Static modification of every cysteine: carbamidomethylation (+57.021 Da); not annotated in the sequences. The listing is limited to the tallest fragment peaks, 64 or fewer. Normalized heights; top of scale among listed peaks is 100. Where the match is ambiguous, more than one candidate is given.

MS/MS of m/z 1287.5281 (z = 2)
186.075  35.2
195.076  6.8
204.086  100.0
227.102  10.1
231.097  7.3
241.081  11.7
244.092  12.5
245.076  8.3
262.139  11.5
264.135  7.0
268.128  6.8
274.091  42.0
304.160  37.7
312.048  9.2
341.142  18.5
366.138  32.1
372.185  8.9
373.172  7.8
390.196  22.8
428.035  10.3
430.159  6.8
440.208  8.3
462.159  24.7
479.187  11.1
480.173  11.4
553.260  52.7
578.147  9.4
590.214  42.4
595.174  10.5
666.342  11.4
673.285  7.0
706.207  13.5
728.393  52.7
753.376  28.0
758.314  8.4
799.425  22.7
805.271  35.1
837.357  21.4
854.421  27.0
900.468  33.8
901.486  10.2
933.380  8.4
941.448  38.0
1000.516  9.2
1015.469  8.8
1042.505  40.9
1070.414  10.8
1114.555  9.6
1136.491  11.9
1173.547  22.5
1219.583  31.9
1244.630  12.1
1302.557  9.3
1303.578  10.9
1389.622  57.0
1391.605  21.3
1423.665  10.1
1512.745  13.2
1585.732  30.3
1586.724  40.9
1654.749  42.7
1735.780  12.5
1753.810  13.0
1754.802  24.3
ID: QSS[Phospho]PDQVS[Phospho]PVSEMTSTSLYQDK (0.75) / QS[Phospho]SPDQVS[Phospho]PVSEMTSTSLYQDK (0.20)
Localization is not certain.
Observed mass: 2573.042 Da
Labelled peaks, assuming the first: 262.14 [y_2]; 390.20 [y_3]; 553.26 [y_4]; 666.34 [y_5]; 753.38 [y_6]; 854.42 [y_7]; 941.45 [y_8]; 1042.51 [y_9]; 1173.55 [y_10]; 1389.62 [y_12]; 1585.73 [y_14]; 595.17 [b_5]; 372.19 [y_3-H2O]; 373.17 [y_3-NH3]; 1654.75 [y_15-H3PO4]; 1753.81 [y_16-H3PO4]; 578.15 [b_5-NH3]; 706.21 [b_6-NH3]; 805.27 [b_7-NH3]; 341.14 [PDQ internal]; 1586.72 [y_14 M+1]; 1754.80 [y_16-H3PO4 M+1]

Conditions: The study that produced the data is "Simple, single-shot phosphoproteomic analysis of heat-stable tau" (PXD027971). Species in the dataset: Macaca mulatta and Rattus norvegicus. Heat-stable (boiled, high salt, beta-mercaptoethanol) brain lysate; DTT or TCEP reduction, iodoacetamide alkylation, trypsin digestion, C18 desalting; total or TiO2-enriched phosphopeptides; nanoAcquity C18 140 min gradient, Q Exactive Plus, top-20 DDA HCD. Conditions of this sample: material: dorsolateral prefrontal cortex; time: 7 years of age; age group: young; extract: heat-stable fraction, TiO2 phosphopeptide enrichment. The proteins had been digested by trypsin.